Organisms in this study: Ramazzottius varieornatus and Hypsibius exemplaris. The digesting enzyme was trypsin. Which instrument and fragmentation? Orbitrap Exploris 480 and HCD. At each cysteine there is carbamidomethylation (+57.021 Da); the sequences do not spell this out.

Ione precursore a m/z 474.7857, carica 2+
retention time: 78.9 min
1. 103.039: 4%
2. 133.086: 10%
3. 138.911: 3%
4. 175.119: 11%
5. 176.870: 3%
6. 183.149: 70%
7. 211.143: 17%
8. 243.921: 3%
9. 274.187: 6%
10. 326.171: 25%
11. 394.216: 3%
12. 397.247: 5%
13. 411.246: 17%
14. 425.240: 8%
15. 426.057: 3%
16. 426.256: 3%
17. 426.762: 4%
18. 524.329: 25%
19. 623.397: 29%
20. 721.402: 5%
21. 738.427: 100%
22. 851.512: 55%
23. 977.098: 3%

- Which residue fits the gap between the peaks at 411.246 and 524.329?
  The difference is 113.083, which corresponds to leucine or isoleucine (L/I), residue mass 113.084.

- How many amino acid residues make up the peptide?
  Peptide length = 8 residues.

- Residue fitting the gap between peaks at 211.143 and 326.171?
  Observed 115.028, residue mass 115.027, matched to aspartate (D).

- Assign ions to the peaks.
  175.119 is y1+ | 274.187 is y2+ | 411.246 is y3+ | 524.329 is y4+ | 623.397 is y5+ | 738.427 is y6+ | 851.512 is y7+ | 426.256 is y7++ | 211.143 is b2+ | 326.171 is b3+ | 425.240 is b4+ | 394.216 is y3-NH3+ | 721.402 is y6-NH3+ | 183.149 is a2+

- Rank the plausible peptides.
  PLDVLHVR, 0.99